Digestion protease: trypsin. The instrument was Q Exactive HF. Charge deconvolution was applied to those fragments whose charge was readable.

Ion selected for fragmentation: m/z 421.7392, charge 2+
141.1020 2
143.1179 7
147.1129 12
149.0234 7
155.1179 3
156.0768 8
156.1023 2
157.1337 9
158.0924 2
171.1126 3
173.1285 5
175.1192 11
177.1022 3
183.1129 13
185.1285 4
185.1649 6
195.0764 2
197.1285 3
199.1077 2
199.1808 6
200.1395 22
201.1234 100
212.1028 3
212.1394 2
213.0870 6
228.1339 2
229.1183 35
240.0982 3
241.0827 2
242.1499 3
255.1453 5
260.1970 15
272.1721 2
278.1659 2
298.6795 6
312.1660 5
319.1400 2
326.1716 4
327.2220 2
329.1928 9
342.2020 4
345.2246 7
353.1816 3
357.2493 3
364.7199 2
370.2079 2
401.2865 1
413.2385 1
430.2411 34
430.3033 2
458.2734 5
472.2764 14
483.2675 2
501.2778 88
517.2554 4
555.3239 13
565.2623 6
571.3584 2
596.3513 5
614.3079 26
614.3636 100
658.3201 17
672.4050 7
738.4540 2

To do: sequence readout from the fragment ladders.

The precursor is at m/z 421.7392, its charge is 2+, and its neutral mass is 841.464 Da.

Beginning at water plus a proton (19.018), read the y ions from the C-terminus:
y1 175.1192: +156.1014 = R
y2 272.1721: +97.0529 = P
y3 329.1928: +57.0207 = G
y4 430.2411: +101.0483 = T
y5 501.2778: +71.0367 = A
y6 614.3636: +113.0858 = L/I
Gap between the last y ion and the whole peptide (MH+): 228.11 = tentatively D + L/I, or E + V, or M + P, order unknown

The b ions, taken from the N-terminus, build up from a proton (1.007):
b2 229.1183: +228.1110 = tentatively D + L/I, or E + V, or M + P, order unknown
b3 342.2020: +113.0837 = L/I
b4 413.2385: +71.0365 = A

These singly charged ions give only part of the sequence: (228.1110 Da)LATGPR. Mass does not tell L from I, so L stands for either.

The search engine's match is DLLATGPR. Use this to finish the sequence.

228.1110: DL, 228.111 by calculation
The whole peptide comes to 841.466 Da, against 841.464 measured.

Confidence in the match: 99%
What each peak is:
157.13  LA-CO internal
158.09  y1-NH3+
175.12  y1+
185.13  LA internal
201.12  a2+
229.12  b2+
255.15  y2-NH3+
272.17  y2+
298.68  y6-H2O++
312.17  y3-NH3+
329.19  y3+
342.20  b3+
413.24  b4+
430.24  y4+
483.27  y5-H2O+
501.28  y5+
596.35  y6-H2O+
614.36  y6+